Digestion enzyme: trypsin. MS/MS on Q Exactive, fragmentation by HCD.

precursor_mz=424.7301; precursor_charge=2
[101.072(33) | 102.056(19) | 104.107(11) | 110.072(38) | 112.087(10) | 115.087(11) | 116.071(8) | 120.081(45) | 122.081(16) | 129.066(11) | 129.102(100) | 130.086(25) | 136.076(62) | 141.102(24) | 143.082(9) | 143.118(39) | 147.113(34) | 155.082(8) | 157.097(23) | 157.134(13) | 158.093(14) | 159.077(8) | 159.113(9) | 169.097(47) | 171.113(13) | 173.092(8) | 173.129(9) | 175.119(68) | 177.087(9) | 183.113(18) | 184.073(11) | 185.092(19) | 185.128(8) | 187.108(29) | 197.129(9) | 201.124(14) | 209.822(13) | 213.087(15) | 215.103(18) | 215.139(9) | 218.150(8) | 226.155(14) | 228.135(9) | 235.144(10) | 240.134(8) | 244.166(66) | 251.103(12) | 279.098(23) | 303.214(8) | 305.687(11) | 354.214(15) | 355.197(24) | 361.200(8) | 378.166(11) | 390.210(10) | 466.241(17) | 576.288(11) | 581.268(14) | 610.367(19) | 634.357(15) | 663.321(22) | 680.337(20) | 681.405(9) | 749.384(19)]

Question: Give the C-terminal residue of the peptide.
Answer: K (lysine).

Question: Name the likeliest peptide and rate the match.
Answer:
1. VDYVQPK, 0.98

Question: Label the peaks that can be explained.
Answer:
147.113 y1 +K
244.166 y2 +P
634.357 y5 +YVQ
749.384 y6 +D
215.103 b2 +VD
378.166 b3 +Y
129.102 y1-H2O
130.086 y1-NH3
226.155 y2-H2O
354.214 y3-H2O
355.197 y3-NH3
187.108 a2
101.072 Q immonium
136.076 Y immonium

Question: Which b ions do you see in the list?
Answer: b2 and b3.

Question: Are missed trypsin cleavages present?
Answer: None.